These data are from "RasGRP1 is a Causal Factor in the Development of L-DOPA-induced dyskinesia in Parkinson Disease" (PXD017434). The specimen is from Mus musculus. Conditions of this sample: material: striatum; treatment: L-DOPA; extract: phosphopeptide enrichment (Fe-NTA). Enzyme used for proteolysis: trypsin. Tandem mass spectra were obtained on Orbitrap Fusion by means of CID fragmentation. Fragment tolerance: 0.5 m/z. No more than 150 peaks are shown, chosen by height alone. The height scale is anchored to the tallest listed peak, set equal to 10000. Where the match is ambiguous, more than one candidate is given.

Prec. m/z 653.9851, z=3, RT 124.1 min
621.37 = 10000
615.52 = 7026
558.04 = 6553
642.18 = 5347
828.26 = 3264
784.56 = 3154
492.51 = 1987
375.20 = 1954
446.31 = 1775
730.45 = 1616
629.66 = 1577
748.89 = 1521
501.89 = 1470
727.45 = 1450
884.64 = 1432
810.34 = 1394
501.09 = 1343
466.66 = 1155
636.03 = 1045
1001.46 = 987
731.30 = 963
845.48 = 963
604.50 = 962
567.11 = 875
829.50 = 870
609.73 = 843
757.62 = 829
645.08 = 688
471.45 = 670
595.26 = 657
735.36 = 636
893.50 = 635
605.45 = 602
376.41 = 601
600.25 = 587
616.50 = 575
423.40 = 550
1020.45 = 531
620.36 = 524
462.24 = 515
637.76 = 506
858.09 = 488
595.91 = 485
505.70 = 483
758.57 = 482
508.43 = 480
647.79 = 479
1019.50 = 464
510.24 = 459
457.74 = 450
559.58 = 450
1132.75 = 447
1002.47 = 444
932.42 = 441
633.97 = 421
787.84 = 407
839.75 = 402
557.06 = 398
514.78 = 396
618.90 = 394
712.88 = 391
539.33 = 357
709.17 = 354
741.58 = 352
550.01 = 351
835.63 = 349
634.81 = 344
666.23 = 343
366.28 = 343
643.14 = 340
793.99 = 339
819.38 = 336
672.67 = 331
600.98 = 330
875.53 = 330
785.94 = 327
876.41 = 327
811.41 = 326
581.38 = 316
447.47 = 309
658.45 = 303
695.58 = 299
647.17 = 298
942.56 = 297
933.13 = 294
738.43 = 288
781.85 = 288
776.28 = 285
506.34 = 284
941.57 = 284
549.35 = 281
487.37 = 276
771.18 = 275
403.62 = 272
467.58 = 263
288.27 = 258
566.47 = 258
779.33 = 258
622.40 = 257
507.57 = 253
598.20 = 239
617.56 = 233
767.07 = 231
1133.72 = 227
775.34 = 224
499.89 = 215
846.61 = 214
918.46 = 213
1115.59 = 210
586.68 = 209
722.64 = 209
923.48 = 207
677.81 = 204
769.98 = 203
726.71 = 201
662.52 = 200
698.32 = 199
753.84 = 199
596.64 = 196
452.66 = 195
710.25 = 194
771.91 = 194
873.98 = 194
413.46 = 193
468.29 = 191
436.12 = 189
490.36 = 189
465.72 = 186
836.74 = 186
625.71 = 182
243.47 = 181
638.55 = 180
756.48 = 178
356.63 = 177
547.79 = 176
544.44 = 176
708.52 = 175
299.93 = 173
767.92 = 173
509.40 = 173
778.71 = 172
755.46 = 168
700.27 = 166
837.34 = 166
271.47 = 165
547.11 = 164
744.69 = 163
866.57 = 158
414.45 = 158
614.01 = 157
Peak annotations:
y2+: 288.27
y3+: 375.20
y4+: 446.31
y4+ isotope: 447.47
b2+: 487.37
b8-H2O++ or y11++: 558.04
b8++: 567.11
y6+: 604.50
y12++: 615.52
precursor-H3PO4+++: 621.37
b10-H3PO4++: 629.66
y8-H3PO4+: 730.45
b12-H2O++: 748.89
b13-H2O++: 784.56
y8-H2O+: 810.34
y8-H2O+ isotope: 811.41
y8+: 828.26
b5+: 845.48
b5+ isotope: 846.61
b15-H2O++: 884.64
b6+: 932.42
y9+: 941.57
b7-H2O+: 1001.46
b7+: 1019.50
Assignment: (tmt)-EQLMNSSLGS(ph)GTASLR
Estimated confidence: probable, 95%
Runners-up: (tmt)-EQLMNSSLGSGT(ph)ASLR - unlikely, 5%
Modifications: a TMT 6/10/11-plex tag on the N-terminus and phosphorylation on S10; Precursor mass error: -0.0 ppm; Bonds covered: 10 of 15; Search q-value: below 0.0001; From protein: Disks large homolog 4 (Dlg4, Q62108); Species: Mus musculus; Observed mass: 1958.933 Da; Order not fixed by the main ion series: E1-Q2, L3-M4, G9-S10, G11-T12, L15-R16